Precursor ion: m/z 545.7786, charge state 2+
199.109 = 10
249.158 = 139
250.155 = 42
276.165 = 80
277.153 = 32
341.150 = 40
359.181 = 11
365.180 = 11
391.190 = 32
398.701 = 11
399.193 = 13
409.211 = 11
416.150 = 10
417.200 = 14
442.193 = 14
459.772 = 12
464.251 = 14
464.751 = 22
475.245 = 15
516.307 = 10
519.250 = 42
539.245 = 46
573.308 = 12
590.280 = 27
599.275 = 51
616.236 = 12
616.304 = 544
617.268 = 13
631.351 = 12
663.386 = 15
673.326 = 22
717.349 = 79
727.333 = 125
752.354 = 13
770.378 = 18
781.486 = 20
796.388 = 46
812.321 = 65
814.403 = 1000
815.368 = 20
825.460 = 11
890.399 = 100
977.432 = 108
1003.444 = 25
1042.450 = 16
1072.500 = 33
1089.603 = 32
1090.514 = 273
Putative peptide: YLPTPQDTR
Posterior probability: 99%
Alternatives: none
Mods: none
Calculated monoisotopic mass: 1089.5455 Da
Intensity explained: 65%
Cleavages seen: 7 of 8
From protein: Sporulation protein RMD1 (RMD1, Q03441)
Location: 34-42
Species: Saccharomyces cerevisiae
Ions assigned:
  249.158 a2
  276.165 y2
  277.153 b2
  359.181 y6++
  391.190 y3
  398.701 y7-H2O++
  399.193 y7-NH3++
  442.193 internal TPQD
  464.251 y8++
  519.250 y4
  539.245 internal PTPQD
  599.275 y5-NH3
  616.304 y5
  717.349 y6
  796.388 y7-H2O
  814.403 y7

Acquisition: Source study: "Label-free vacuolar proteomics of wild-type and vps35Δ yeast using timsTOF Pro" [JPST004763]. The analysed material came from Saccharomyces cerevisiae. Experimental condition: strain: BY4741; material: isolated vacuoles; genotype: vps35 deletion; time: stationary phase. The protein sample was treated with trypsin for digestion. Source instrument: timsTOF Pro.